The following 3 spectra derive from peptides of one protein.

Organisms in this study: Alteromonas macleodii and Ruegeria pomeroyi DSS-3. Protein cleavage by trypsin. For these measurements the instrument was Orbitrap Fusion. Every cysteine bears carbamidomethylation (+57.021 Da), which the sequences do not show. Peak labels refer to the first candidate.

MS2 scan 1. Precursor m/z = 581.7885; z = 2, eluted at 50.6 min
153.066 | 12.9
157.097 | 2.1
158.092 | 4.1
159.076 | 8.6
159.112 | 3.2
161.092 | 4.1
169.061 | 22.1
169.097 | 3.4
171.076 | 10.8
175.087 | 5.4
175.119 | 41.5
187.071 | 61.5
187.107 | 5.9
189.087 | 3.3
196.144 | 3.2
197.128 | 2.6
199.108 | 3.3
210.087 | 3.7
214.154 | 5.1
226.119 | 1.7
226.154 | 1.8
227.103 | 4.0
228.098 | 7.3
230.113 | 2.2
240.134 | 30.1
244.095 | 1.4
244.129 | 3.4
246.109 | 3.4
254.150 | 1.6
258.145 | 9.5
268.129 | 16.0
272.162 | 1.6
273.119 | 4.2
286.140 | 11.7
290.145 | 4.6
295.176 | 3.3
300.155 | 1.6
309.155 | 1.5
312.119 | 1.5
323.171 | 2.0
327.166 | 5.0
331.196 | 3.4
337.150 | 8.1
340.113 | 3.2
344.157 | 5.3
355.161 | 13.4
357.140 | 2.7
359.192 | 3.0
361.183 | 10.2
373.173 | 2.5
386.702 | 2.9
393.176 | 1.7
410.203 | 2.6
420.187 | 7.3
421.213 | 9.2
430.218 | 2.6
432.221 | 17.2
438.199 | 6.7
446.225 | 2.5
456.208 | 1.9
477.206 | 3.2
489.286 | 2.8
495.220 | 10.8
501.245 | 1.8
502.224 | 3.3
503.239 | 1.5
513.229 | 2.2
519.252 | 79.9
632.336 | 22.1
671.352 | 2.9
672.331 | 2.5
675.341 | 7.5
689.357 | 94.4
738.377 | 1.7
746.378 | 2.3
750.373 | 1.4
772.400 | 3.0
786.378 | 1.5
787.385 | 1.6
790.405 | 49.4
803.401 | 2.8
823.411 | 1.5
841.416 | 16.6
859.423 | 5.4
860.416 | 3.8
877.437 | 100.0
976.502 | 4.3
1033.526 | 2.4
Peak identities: y9 (877.437), y7 (689.357), y5 (519.252), b2 (187.071), y8 (790.405), y1 (175.119), y6 (632.336), b2-H2O (169.061), y4 (432.221), b3-H2O (268.129), b4-H2O (355.161), b3 (286.140), int. ST-H2O (171.076), y3 (361.183), a3 (258.145), a2 (159.076), int. STG-H2O (228.098), int. VS (187.107), y9-H2O (859.423), y3-NH3 (344.157), y2 (290.145), y10 (976.502), y2-NH3 (273.119), y1-NH3 (158.092), int. ST-CO (161.092), y9-NH3 (860.416), int. VS-H2O (169.097), int. GVS (244.129), int. STG (246.109), y5-NH3 (502.224), int. ST (189.087), int. VS-CO (159.112), int. STGI (359.192), y8-H2O (772.400), y8-H2O(2+) (386.702), y7-H2O (671.352), y9-H2O(2+) (430.218), b4 (373.173), y7-NH3 (672.331), y11 (1033.526), b6-H2O (513.229), int. SAA (230.113), int. GV (157.097), b5-H2O (456.208), y5-H2O (501.245), int. GVS-H2O (226.119), int. TGI-H2O (254.150), int. TGI (272.162)
Proposed sequence: EGVSTGISAADR (prob. 99%)

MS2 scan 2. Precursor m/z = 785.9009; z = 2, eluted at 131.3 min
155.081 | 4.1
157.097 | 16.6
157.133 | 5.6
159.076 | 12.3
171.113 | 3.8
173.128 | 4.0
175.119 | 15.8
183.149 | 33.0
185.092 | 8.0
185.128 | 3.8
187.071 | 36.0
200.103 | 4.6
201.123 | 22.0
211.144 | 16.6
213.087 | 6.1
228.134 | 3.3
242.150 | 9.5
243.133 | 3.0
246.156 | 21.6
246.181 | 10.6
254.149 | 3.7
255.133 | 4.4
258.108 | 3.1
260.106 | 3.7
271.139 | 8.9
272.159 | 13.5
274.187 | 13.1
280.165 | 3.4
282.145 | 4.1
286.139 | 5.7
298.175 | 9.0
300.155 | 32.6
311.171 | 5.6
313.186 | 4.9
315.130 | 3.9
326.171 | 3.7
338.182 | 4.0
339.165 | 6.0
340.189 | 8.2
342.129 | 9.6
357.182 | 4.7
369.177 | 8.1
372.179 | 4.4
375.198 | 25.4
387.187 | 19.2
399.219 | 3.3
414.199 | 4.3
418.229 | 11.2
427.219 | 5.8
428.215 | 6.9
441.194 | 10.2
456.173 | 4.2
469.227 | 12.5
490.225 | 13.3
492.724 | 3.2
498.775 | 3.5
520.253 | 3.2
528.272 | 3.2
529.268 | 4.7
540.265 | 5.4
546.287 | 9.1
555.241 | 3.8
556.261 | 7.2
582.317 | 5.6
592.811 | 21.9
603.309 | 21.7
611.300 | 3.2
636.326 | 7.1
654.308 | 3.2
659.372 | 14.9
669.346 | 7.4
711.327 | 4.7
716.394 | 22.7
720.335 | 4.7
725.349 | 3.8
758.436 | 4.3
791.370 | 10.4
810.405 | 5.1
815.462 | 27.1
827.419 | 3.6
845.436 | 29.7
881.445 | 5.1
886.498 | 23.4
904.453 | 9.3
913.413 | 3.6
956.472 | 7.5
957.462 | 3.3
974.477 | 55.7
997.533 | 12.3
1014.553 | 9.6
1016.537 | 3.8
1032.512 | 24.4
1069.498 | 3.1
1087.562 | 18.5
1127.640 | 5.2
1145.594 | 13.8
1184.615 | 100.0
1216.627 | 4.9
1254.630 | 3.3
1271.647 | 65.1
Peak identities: y10 (1184.615), y11 (1271.647), y8 (974.477), b2 (187.071), int. PI-CO (183.149), b3 (300.155), y7 (845.436), y3 (375.198), y6 (716.394), int. IS (201.123), y10(2+) (592.811), y5 (603.309), y2 (246.156), b4 (387.187), y9 (1087.562), int. PI (211.144), int. SP-CO (157.097), y1 (175.119), a3 (272.159), y4 (490.225), int. PIEE (469.227), a2 (159.076), int. ISP (298.175), int. PIE (340.189), b4-H2O (369.177), int. SP (185.092), y8-H2O (956.472), y11(2+) (636.326), int. SPIE (427.219), int. AI-CO (157.133), int. IEE (372.179), b3-H2O (282.145), int. IS-CO (173.128), int. AI (185.128), y7-H2O (827.419), int. ISP-H2O (280.165), y11-NH3 (1254.630), int. IE (243.133)
Proposed sequence: DAISPIEEIIDEAR (prob. 99%)

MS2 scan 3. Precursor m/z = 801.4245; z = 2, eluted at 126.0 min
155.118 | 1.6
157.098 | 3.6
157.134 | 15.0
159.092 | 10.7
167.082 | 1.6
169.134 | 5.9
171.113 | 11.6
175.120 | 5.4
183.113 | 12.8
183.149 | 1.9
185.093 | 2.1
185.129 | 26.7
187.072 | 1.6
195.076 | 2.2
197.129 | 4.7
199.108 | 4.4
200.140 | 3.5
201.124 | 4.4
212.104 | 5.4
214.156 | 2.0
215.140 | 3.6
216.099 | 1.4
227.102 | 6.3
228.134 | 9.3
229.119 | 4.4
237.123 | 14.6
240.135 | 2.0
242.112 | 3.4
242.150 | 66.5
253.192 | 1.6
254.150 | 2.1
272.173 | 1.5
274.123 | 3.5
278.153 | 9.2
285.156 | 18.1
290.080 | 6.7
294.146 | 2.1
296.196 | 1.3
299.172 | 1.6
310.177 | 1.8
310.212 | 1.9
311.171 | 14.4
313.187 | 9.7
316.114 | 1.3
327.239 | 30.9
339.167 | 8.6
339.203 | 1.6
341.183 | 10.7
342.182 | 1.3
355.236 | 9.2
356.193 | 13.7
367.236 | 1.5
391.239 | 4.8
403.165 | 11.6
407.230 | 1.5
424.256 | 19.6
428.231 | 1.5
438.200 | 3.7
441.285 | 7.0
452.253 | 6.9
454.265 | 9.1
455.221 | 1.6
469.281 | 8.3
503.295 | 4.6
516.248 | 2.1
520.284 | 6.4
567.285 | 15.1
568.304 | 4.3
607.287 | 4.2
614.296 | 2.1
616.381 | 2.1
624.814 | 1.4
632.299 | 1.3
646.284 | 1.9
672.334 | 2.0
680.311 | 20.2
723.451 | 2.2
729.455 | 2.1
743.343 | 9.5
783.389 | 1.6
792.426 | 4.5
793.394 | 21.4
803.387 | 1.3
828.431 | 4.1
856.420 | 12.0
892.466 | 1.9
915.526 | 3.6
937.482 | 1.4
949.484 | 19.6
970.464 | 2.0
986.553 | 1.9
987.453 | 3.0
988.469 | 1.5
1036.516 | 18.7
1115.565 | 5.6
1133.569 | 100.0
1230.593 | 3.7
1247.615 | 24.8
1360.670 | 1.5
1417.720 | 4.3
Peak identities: y10 (1133.569), b3 (242.150), a4 (327.239), b2 (185.129), y11 (1247.615), y6 (793.394), y5 (680.311), y8 (949.484), y9 (1036.516), int. GLN (285.156), y10(2+) (567.285), a2 (157.134), int. AGLN (356.193), int. GL (171.113), int. ICE (403.165), int. PSGV (341.183), int. LN (228.134), y2 (278.153), b4 (355.236), int. PSGVI (454.265), b5 (469.281), a5 (441.285), b5-NH3 (452.253), int. CE (290.080), y4 (520.284), y10-H2O (1115.565), int. NP (212.104), y3 (391.239), p-H2O(2+) (792.426), y13 (1417.720), y11-NH3 (1230.593), int. GV (157.098), int. IC (274.123), int. LN-CO (200.140), int. PSG (242.112), int. PS (185.093), int. ICEI (516.248), int. PSGVIC (614.296), a3 (214.156), y12-NH3(2+) (672.334), y7 (892.466), int. PS-H2O (167.082)
Proposed sequence: LAGLNPSGVICEIMK (prob. 99%)

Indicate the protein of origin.
3,4-dihydroxy-2-butanone 4-phosphate synthase (ribB, Q5LSK6, Ruegeria pomeroyi).

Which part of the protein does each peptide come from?
DAISPIEEIIDEAR (15-28), EGVSTGISAADR (107-118), LAGLNPSGVICEIMK (167-181).

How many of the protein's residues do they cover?
The covered part amounts to 41 of 373 residues (11%).